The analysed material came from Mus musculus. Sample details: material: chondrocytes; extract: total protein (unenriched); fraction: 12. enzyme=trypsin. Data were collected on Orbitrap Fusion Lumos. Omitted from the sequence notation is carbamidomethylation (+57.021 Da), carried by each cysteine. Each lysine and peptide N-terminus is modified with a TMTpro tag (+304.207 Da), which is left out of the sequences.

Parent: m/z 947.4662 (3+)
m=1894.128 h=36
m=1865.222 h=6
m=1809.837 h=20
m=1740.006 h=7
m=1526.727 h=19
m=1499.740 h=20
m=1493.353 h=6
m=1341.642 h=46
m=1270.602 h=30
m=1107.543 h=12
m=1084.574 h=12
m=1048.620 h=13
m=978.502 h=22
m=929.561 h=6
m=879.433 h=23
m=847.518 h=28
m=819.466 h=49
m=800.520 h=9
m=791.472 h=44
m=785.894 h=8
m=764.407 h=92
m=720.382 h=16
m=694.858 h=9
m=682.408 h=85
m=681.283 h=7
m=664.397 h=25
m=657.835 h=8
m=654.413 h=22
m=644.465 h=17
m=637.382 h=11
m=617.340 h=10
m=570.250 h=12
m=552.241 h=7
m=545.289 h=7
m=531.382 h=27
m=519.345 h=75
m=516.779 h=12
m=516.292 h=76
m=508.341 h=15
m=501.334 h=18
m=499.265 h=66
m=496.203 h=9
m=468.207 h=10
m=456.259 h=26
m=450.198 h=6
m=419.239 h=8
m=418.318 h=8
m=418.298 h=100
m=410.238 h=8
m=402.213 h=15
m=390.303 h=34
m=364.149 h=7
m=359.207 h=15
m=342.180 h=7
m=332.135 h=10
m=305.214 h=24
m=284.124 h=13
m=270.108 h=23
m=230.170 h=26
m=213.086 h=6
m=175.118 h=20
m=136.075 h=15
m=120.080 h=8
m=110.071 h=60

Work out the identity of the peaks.
y1 = 175.118, y3 = 419.239, y4 = 516.292, y5 = 617.340, y6 = 764.407, y7 = 879.433, y8 = 978.502, y9 = 1107.543, y10 = 1270.602, y11 = 1341.642, y13 = 1526.727, y16 = 1809.837, b1 = 418.298, b2 = 519.345, b3 = 682.408, b4 = 819.466, b4^2 = 410.238, b9^2 = 657.835, b11 = 1499.740, b12^2 = 785.894, y3-NH3 = 402.213, y4-NH3 = 499.265, b2-H2O = 501.334, b3-H2O = 664.397, a1 = 390.303, a3 = 654.413, a4 = 791.472, internal PD = 213.086, internal PDG = 270.108, internal GPE = 284.124, internal PPF = 342.180, internal AYE = 364.149, internal PDGPE = 496.203, immonium H = 110.071, immonium F = 120.080, immonium Y = 136.075, cleaved tag = 305.214

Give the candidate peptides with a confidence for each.
ITYHPDGPEGQAYEVDFTPPFR (very strong)